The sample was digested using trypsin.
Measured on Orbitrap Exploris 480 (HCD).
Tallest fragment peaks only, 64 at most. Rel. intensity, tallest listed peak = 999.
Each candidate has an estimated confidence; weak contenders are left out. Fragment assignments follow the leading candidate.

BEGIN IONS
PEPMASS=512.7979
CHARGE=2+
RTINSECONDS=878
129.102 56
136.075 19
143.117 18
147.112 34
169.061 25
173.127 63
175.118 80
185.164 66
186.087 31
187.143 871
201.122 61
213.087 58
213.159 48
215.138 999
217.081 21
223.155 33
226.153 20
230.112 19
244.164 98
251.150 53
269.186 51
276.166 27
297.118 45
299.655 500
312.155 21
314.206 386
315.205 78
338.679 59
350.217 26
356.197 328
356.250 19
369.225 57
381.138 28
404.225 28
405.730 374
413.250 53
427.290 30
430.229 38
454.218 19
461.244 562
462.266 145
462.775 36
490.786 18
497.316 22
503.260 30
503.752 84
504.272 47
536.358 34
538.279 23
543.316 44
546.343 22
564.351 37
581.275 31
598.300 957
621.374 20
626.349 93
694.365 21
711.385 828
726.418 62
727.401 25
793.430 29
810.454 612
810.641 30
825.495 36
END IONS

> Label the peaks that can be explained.
b2	215.138
y5	598.300
a2	187.143
y6	711.385
y7	810.454
y4	461.244
y5(2+)	299.655
b3	314.206
y7(2+)	405.730
y6(2+)	356.197
y1	175.118
int. LV-CO	185.164
int. LH	251.150
int. LV	213.159
b5	564.351
int. LH-CO	223.155
y5-NH3	581.275
int. GQ	186.087
b4	427.290
y7-NH3	793.430
y3	404.225
y2	276.166
int. VLH	350.217
b5-H2O	546.343
y6-NH3	694.365
b6	621.374
int. QT	230.112

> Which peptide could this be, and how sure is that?
TLVLHGQTR, confident, 99%

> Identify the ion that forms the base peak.
Ion b2 is the peak at m/z 215.138: the first 2 residues (TL), charge 1+.